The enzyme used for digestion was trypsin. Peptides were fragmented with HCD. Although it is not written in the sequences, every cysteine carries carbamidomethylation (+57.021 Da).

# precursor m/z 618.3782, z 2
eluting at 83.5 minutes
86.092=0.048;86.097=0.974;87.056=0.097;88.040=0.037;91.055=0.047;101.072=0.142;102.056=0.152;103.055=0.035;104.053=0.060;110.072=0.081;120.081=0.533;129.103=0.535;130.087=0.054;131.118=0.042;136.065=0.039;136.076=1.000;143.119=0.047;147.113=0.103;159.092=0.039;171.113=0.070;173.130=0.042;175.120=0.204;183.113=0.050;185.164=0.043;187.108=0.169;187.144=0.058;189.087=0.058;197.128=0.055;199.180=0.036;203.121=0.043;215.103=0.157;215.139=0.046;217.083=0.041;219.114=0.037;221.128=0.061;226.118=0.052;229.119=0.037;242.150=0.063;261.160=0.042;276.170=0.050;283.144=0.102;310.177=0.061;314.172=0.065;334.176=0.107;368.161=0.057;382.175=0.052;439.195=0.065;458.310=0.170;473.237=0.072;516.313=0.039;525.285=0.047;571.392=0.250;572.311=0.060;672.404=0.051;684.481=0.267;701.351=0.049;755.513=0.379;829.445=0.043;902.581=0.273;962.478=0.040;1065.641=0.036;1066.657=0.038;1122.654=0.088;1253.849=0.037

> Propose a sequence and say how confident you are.
* LGYFALIGLLR (almost certain, 99%)

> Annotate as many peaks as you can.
[(175.120, "y1"), (458.310, "y4"), (571.392, "y5"), (684.481, "y6"), (755.513, "y7"), (902.581, "y8"), (1065.641, "y9"), (1122.654, "y10"), (171.113, "b2"), (334.176, "b3"), (143.119, "a2"), (219.114, "internal FA"), (368.161, "internal GYF"), (382.175, "internal YFA"), (439.195, "internal GYFA"), (86.097, "Imm-L/I"), (120.081, "Imm-F"), (136.076, "Imm-Y")]

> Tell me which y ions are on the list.
y1, y4, y5, y6, y7, y8, y9 and y10.

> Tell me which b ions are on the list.
b2 and b3.